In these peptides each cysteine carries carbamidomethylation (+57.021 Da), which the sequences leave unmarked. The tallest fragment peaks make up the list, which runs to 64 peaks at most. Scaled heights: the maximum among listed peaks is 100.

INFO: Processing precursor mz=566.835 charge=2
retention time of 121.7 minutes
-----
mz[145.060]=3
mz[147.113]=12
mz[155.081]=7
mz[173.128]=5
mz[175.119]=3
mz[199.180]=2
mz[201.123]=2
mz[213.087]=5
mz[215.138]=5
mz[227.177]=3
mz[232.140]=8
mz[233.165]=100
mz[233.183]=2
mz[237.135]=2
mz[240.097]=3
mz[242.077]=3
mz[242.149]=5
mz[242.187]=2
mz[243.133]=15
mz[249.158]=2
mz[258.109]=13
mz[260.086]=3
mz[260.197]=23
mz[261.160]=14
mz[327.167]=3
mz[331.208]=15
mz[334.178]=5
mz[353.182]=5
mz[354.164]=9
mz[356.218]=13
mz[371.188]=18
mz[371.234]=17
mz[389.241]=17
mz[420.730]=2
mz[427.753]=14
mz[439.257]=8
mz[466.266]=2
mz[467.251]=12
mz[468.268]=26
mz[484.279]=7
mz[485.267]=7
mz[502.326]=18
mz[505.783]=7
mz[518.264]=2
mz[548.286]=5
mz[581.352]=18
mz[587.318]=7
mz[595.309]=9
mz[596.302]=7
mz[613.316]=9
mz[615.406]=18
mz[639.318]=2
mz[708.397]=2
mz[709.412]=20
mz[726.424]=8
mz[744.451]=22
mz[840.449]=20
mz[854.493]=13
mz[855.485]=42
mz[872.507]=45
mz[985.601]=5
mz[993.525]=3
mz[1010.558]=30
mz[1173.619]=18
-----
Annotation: a2 = 233.17 | y7 = 872.51 | y7-NH3 = 855.49 | y2 = 260.20 | y6 = 744.45 | y4 = 502.33 | y5 = 615.41 | y3 = 389.24 | y3-H2O = 371.23 | internal-EL = 243.13 | y7-H2O^2 = 427.75 | b2 = 261.16 | internal-ELI = 356.22 | y7-H2O = 854.49 | internal-QE = 258.11 | y1 = 147.11 | b6-H2O = 726.42 | internal-IQEL = 484.28 | internal-EL-CO = 215.14 | internal-IQ = 242.15 | y8 = 985.60 | internal-QE-H2O = 240.10 | internal-LI = 227.18 | internal-LI-CO = 199.18 | b4 = 518.26 | y2-H2O = 242.19
Plausible peptides:
1. FIQELIELK 0.99
Formula: C54H89N11O15; Monoisotopic mass: 1131.6540 Da; Intensity explained: 58%; Backbone bonds with an ion: 8 of 8; Protein match: Diaminopimelate epimerase (dapF, Q6MRN0); Taxon: Bdellovibrio bacteriovorus; Precursor neutral mass: 1131.655 Da; Residues the ladder does not order: none

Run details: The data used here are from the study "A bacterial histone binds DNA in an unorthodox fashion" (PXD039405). Sample details: organism: Bdellovibrio bacteriovorus; material: cells; extract: whole cell extract; method: Q Exactive, HCD, 120 min gradient. Cleaved with trypsin. Fragmentation: HCD.